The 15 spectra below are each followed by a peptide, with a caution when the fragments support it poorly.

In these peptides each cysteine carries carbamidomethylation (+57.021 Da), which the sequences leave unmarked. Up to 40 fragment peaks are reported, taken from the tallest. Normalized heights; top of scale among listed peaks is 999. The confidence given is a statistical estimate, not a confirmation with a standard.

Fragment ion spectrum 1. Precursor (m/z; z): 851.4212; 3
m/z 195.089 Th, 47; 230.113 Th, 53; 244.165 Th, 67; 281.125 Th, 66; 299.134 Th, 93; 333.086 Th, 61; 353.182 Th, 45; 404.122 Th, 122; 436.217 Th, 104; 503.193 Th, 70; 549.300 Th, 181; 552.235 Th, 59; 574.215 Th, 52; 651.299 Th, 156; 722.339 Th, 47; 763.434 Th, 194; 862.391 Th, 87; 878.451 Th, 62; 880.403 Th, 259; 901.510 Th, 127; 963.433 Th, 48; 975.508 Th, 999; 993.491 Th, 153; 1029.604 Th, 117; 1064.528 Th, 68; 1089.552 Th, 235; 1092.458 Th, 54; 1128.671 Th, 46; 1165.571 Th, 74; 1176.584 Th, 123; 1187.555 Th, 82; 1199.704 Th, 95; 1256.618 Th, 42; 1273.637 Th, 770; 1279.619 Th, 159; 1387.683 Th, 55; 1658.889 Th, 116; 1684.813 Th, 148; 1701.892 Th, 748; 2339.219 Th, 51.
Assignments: y4 = 436.22, y5 = 549.30, y7 = 763.43, y8 = 878.45, y9 = 975.51, y10 = 1089.55, y11 = 1176.58, y12 = 1273.64, y13 = 1387.68, b2 = 195.09, b5 = 552.24, b6 = 651.30, b8 = 880.40, b9 = 993.49, b10 = 1064.53, b11 = 1165.57, b12 = 1279.62, y12-NH3 = 1256.62, b8-H2O = 862.39, int(TQ) = 230.11, int(NPS-H2O) = 281.13, int(NPS) = 299.13
Proposed peptide: GHNGWVTQIATNPSNPDTILSSSR (0.99)
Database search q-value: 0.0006
Species: Nematostella vectensis
Neutral mass: 2551.242 Da
Stretches of unproven order: G1-H2, N3-W5, T7-Q8, T18-I19, S21-R24

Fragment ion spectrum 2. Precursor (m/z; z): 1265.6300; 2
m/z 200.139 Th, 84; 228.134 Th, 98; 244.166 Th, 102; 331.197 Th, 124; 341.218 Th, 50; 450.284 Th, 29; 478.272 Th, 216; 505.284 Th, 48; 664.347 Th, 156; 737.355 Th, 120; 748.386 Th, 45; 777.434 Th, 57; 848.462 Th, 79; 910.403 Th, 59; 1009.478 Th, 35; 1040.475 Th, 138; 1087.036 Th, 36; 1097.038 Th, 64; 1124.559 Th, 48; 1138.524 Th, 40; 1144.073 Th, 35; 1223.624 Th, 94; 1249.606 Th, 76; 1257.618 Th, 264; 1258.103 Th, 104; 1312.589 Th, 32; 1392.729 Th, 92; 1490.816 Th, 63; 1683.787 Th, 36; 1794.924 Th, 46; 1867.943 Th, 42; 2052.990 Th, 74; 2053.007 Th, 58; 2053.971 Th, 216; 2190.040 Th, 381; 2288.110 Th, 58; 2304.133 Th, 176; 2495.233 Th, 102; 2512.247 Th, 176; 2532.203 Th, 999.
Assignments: y2 = 244.17, y3 = 331.20, y5 = 664.35, y6 = 777.43, y7 = 848.46, y13 = 1490.82, y19 = 2052.99, y20 = 2190.04, b2 = 228.13, b3 = 341.22, b4 = 478.27, b7 = 737.36, b10 = 1040.48, b13 = 1312.59, b19 = 2053.01, b21^2 = 1144.07, a2 = 200.14, a4 = 450.28
Proposed peptide: NIIHGSDSTDSANKEIALWFSPK (0.99)
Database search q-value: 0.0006
Species: Nematostella vectensis
Neutral mass: 2529.245 Da
Stretches of unproven order: N1-I2, G5-D7, S8-D10, S11-N13, K14-I16, P22-K23

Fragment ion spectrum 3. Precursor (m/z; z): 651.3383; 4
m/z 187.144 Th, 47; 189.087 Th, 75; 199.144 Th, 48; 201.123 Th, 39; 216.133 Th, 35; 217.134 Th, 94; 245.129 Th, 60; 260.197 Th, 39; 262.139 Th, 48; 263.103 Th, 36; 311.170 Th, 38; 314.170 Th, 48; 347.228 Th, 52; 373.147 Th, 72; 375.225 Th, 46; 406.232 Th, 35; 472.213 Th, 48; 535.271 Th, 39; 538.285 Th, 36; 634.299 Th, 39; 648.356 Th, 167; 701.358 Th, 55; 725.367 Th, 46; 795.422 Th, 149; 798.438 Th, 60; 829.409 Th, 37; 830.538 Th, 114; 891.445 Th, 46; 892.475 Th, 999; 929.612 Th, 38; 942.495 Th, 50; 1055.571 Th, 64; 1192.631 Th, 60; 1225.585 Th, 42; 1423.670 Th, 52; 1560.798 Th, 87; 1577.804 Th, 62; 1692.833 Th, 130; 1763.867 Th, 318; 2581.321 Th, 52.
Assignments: y4 = 406.23, y5 = 535.27, y6 = 648.36, y7 = 795.42, y8 = 892.48, b2 = 199.14, b3 = 314.17, y2-NH3 = 201.12, b13-H2O = 1423.67, b16-H2O = 1692.83, int(TS) = 189.09, int(PF-CO) = 217.13, int(PF) = 245.13, int(DF) = 263.10
Proposed peptide: VVDFTTAKEYAESLGVPFLETSAK (0.90)
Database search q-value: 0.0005
Species: Nematostella vectensis
Neutral mass: 2601.324 Da
Stretches of unproven order: F4-V16, T21-K24

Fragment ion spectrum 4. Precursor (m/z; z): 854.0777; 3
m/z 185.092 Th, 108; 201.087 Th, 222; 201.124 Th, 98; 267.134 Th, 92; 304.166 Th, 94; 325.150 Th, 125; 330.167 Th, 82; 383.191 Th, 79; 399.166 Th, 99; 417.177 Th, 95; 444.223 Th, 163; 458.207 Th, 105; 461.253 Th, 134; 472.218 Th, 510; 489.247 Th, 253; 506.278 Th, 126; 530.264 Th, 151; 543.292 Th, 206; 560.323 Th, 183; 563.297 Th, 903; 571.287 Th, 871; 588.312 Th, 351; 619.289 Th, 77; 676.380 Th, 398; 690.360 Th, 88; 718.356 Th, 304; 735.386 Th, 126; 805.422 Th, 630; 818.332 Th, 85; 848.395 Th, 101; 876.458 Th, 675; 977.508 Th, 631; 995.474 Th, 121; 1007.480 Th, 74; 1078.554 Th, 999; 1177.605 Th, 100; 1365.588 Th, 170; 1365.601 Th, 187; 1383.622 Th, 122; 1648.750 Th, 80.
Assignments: y4 = 506.28, y5 = 563.30, y6 = 676.38, y7 = 805.42, y8 = 876.46, y9 = 977.51, y10 = 1078.55, b2 = 201.09, y4-NH3 = 489.25, b4-H2O = 417.18, b5-H2O = 530.26, b13-H2O = 1365.60, prec-NH3^3 = 848.40, int(SL) = 201.12
Proposed peptide: EAFSLFDKDGDGTVTTAELGTVMR (0.90)
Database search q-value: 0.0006
Species: Nematostella vectensis
Neutral mass: 2559.211 Da
Stretches of unproven order: E1-A2, F3-V14, T21-R24

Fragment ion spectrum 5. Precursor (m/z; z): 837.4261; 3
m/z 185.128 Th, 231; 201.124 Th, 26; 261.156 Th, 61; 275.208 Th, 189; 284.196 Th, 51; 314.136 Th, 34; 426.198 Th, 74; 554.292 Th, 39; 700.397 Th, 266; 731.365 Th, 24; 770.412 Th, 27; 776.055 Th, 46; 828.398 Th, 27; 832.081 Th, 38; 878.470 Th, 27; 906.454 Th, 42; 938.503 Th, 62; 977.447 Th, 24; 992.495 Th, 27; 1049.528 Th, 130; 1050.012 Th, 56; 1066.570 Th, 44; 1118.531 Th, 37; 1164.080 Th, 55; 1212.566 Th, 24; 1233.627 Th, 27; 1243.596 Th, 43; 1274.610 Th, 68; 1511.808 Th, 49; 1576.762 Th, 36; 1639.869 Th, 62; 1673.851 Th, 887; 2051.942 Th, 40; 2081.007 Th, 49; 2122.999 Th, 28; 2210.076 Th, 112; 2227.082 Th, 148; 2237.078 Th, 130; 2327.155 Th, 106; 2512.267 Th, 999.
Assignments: y2 = 275.21, y6 = 700.40, y8 = 938.50, y9 = 1066.57, y13 = 1511.81, y14 = 1639.87, y17^2 = 992.50, y18^2 = 1049.53, y19 = 2227.08, y20^3 = 776.06, b2 = 185.13, b3 = 284.20, b20^2 = 1118.53, y18-NH3 = 2081.01, y19-NH3 = 2210.08, b15-H2O^2 = 828.40, int(PNVD) = 426.20, int(PNVDK) = 554.29
Proposed peptide: LAVENNDDKGFQIQTHPNVDKK (0.90)
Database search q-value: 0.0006
Neutral mass: 2509.256 Da
Stretches of unproven order: L1-A2, N6-D8, G10-I13, T15-H16, P17-D20

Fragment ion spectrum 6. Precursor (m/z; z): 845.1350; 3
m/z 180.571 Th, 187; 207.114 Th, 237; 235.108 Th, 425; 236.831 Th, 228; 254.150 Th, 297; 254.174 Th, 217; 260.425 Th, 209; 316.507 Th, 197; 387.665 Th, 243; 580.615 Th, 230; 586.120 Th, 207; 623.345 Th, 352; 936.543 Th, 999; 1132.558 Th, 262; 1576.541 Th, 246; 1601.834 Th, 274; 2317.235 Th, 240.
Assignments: y5 = 623.35, y8 = 936.54, b2 = 235.11, a2 = 207.11
Proposed peptide: SFLLDLLNASGPQQLTLVFVETK (0.60)
Neutral mass: 2532.383 Da

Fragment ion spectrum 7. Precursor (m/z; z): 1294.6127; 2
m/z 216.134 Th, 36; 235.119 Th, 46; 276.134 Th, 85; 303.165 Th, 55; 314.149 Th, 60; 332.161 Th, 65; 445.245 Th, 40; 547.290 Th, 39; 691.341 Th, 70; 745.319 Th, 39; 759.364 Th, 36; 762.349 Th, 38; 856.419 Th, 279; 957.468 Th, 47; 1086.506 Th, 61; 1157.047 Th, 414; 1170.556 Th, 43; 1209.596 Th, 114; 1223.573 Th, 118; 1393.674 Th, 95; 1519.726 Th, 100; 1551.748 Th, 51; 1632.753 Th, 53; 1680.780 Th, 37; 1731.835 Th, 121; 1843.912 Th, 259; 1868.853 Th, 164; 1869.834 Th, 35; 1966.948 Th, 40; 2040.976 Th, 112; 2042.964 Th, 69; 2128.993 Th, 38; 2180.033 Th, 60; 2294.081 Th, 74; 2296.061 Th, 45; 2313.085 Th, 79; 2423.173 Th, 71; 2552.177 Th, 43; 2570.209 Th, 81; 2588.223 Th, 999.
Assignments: y10 = 1209.60, y12 = 1519.73, y15 = 1843.91, b7 = 745.32, y20-NH3^2 = 1170.56, prec = 2588.22
Proposed peptide: ACDEVGLPQVFYPETTDIYDKK (0.60)
Neutral mass: 2587.211 Da

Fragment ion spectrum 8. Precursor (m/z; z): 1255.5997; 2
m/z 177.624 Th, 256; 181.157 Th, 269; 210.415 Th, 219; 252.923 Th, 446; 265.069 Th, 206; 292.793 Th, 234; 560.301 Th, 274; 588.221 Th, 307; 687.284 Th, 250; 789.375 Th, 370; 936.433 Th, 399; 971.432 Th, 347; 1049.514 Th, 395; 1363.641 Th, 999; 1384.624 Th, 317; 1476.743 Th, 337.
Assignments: y5 = 560.30, y7 = 789.38, y8 = 936.43, y9 = 1049.51, y11 = 1363.64, y12 = 1476.74, b5-H2O = 588.22, b6-H2O = 687.28
Proposed peptide: CGTTWVSEIIWQIFNDGQIDK (0.90)
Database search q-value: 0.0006
Species: Nematostella vectensis
Neutral mass: 2509.185 Da
Stretches of unproven order: C1-I9, W11-Q12, N15-D16, G17-K21

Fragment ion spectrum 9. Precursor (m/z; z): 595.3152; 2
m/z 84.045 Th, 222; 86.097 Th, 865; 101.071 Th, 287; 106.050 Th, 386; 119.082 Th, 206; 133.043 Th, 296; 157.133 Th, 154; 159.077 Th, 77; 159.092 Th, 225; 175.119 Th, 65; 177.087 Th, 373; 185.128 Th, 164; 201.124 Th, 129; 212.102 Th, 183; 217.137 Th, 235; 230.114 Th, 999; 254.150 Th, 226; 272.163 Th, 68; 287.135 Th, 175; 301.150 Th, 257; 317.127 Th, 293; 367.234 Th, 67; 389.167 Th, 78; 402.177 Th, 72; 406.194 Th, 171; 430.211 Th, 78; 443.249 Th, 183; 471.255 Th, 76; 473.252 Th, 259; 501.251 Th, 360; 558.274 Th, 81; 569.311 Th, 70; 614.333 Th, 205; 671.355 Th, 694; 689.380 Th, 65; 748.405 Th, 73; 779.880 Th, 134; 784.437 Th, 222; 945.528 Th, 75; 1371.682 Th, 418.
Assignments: y1 = 106.05, y2 = 177.09, y4 = 406.19, y7 = 689.38, b2 = 185.13, b4 = 402.18, b5 = 501.25, b6 = 614.33, b7 = 671.36, b8 = 784.44, y2-H2O = 159.08, y3-H2O = 287.14, y4-NH3 = 389.17, a2 = 157.13, a5 = 473.25, int(TQ-H2O) = 212.10, int(TQ) = 230.11, int(GIT-H2O) = 254.15, int(GIT) = 272.16, int(TQA) = 301.15, int(CGV) = 317.13, int(CGVI) = 430.21, imm Q-NH3 = 84.05, imm L/I = 86.10, imm Q = 101.07, imm C(cam) = 133.04
Proposed peptide: LACGVIGITQAS (0.99)
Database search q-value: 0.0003
Species: Nematostella vectensis
Neutral mass: 1188.616 Da
Stretches of unproven order: L1-A2, C3-G4, T9-Q10

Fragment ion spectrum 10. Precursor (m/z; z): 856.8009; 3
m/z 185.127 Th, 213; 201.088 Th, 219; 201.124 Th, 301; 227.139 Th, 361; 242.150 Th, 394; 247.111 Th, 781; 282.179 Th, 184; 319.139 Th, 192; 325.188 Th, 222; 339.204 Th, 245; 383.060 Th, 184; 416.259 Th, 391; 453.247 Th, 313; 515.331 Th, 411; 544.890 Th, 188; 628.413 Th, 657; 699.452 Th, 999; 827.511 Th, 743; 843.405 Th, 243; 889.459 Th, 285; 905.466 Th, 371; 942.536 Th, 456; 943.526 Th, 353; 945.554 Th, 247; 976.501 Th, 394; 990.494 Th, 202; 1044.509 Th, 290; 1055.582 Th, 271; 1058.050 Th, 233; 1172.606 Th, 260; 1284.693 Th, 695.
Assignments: y4 = 416.26, y5 = 515.33, y6 = 628.41, y7 = 699.45, y8 = 827.51, y9 = 942.54, b2 = 201.12, b12 = 1284.69, b3-H2O = 282.18, b4-H2O = 339.20, int(AL) = 185.13, int(VAA) = 242.15
Proposed peptide: LSVGLEDTKDLINDLDQALVAAVR (0.90)
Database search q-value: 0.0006
Species: Nematostella vectensis
Neutral mass: 2567.381 Da
Stretches of unproven order: L1-S2, V3-I12, N13-L15, A21-R24

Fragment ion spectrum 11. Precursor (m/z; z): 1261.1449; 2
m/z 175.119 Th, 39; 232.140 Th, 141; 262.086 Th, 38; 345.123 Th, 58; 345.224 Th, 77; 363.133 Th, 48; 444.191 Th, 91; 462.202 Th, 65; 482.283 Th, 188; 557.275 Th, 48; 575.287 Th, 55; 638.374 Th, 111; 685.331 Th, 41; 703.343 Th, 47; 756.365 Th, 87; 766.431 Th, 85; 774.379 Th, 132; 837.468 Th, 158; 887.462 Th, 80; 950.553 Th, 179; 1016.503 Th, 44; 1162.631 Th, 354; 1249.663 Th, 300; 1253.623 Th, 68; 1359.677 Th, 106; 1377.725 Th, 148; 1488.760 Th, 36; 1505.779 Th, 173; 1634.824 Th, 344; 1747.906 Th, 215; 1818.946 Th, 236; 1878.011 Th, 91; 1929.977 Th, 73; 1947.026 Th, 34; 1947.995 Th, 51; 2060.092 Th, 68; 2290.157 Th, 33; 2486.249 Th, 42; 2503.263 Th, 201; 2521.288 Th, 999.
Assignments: y1 = 175.12, y2 = 232.14, y3 = 345.22, y4 = 482.28, y6 = 638.37, y7 = 766.43, y8 = 837.47, y9 = 950.55, y11 = 1162.63, y12 = 1249.66, y13 = 1377.73, y14 = 1505.78, y15 = 1634.82, y16 = 1747.91, y17 = 1818.95, y19 = 2060.09, b2 = 262.09, b3 = 363.13, b4 = 462.20, b5 = 575.29, b6 = 703.34, b7 = 774.38, b8 = 887.46, b9 = 1016.50, b21 = 2290.16, y14-NH3 = 1488.76, y18-NH3 = 1929.98, b3-H2O = 345.12, b4-H2O = 444.19, b5-H2O = 557.28, b6-H2O = 685.33, b7-H2O = 756.37, prec = 2521.29
Proposed peptide: TCTVLQAIEQQSPDIAQGVHIGR (0.99)
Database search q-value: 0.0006
Species: Nematostella vectensis
Neutral mass: 2520.275 Da
Stretches of unproven order: T1-C2, P13-D14, G18-V19

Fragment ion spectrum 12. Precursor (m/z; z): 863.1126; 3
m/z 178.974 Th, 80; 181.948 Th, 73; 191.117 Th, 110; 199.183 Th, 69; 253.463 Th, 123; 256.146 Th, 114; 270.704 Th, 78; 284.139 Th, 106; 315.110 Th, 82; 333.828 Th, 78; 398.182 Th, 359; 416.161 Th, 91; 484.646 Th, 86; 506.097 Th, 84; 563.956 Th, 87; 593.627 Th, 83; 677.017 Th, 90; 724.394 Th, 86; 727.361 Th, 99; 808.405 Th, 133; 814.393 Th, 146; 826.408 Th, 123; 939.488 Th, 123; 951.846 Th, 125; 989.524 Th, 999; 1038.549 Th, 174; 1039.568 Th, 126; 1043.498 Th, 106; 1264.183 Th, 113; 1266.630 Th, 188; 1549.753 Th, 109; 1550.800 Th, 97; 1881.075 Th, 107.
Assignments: y8 = 989.52, y10 = 1266.63, y12 = 1549.75, b8 = 826.41, b9 = 939.49, b10 = 1038.55, b8-H2O = 808.41, int(PWN) = 398.18
Proposed peptide: EPIGVCGLIVPWNYPLMMLAWK (0.60)
Neutral mass: 2586.316 Da

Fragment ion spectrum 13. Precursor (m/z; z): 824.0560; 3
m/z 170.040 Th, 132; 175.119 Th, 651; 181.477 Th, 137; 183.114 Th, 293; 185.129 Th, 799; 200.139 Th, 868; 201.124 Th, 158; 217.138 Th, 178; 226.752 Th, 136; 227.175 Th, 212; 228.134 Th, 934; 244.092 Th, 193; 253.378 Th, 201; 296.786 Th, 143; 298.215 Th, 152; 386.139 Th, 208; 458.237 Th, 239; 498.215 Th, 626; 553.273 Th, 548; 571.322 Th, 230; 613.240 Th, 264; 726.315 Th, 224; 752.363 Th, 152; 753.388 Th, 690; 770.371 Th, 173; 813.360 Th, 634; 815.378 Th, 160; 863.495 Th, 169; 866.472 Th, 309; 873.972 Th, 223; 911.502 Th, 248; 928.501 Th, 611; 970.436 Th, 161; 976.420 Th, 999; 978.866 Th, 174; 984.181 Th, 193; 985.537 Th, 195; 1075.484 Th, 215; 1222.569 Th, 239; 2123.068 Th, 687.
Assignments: y1 = 175.12, y3 = 498.22, y4 = 613.24, y5 = 726.32, y6 = 813.36, y7 = 976.42, y8 = 1075.48, y9 = 1222.57, b2 = 228.13, b10 = 770.37, b7-H2O = 553.27, b10-H2O = 752.36, b12-H2O = 970.44, a2 = 200.14, int(SL-H2O) = 183.11, int(IA) = 185.13, int(SL) = 201.12
Proposed peptide: NIASGGAAGAMSLFFVYSLDYCR (0.90)
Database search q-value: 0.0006
Neutral mass: 2469.146 Da
Stretches of unproven order: N1-I2, A3-A10, M11-F14, Y21-C22

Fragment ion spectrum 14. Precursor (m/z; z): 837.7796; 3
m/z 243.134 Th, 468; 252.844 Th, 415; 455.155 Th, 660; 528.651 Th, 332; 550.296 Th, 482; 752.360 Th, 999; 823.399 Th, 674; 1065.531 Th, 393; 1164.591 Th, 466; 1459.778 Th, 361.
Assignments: y4 = 550.30, y6 = 752.36, y7 = 823.40, y9 = 1065.53, y10 = 1164.59, y13 = 1459.78, int(IE) = 243.13
Proposed peptide: [Gln->pyro-Glu]-QIIEELTELPVVVELASDFLDR (0.90)
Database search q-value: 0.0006
Species: Nematostella vectensis
Neutral mass: 2510.317 Da
Stretches of unproven order: Q1-L9, P10-V12, E14-L15, S17-D18, F19-R22

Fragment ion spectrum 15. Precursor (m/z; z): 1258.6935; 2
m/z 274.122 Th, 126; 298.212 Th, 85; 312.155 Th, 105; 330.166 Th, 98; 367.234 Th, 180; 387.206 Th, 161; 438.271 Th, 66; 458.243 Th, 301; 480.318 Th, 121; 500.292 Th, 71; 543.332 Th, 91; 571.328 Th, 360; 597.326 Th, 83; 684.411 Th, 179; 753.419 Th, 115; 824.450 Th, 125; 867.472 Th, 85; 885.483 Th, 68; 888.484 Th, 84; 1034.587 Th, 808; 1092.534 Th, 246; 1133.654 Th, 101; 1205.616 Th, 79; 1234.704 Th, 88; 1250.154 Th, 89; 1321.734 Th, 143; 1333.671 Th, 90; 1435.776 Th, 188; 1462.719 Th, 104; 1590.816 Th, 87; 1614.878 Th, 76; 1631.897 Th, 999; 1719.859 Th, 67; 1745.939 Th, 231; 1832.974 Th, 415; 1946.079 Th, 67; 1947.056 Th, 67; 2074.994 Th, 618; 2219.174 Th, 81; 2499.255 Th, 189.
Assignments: y3 = 438.27, y6 = 753.42, y7 = 824.45, y9 = 1034.59, y10 = 1133.65, y11 = 1234.70, y12 = 1321.73, y13 = 1435.78, y15 = 1631.90, y16 = 1745.94, y17 = 1832.97, y20 = 2219.17, b3 = 298.21, b4 = 458.24, b5 = 571.33, b6 = 684.41, b8 = 885.48, y15-NH3 = 1614.88, b8-H2O = 867.47, a5 = 543.33, int(IC) = 274.12, int(IIC) = 387.21, int(IICI) = 500.29, int(PIASEV) = 597.33
Proposed peptide: AIICIISNPVNSTVPIASEVYKK (0.99)
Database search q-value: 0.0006
Neutral mass: 2515.372 Da
Stretches of unproven order: A1-I3, P9-V10, P15-I16, S18-V20, Y21-K23

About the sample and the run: This sample is of Nematostella vectensis origin. The peptides result from digestion with trypsin. Data acquired on Q Exactive. Fragments with a clear isotope pattern were recalculated as singly charged ions.